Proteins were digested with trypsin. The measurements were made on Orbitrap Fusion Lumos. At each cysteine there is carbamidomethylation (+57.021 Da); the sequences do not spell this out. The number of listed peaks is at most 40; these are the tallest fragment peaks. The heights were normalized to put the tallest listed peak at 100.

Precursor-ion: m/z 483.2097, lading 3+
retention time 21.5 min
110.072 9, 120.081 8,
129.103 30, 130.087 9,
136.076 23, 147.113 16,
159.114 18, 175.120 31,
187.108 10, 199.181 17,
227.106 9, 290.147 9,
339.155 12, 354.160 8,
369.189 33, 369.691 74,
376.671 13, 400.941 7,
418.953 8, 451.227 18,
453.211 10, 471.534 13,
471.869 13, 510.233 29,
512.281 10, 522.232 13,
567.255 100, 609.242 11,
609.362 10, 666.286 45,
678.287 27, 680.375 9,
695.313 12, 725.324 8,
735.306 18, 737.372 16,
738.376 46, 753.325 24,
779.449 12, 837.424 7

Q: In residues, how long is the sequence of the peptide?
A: It contains 13 residues.

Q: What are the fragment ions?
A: 175.120 is y(1) +R | 290.147 is y(2) +D | 453.211 is y(3) +Y | 227.106 is y(3)(2+) | 510.233 is y(4) +G | 567.255 is y(5) +G | 695.313 is y(6) +Q | 522.232 is b(4) | 666.286 is b(6) +SG | 753.325 is b(7) +S | 678.287 is y(6)-NH3 | 339.155 is y(6)-H2O(2+) | 735.306 is b(7)-H2O | 725.324 is a(7) | 136.076 is imm. Y

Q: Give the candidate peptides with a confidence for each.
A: SRDYSGSQGGYDR
Conf.: high, 99%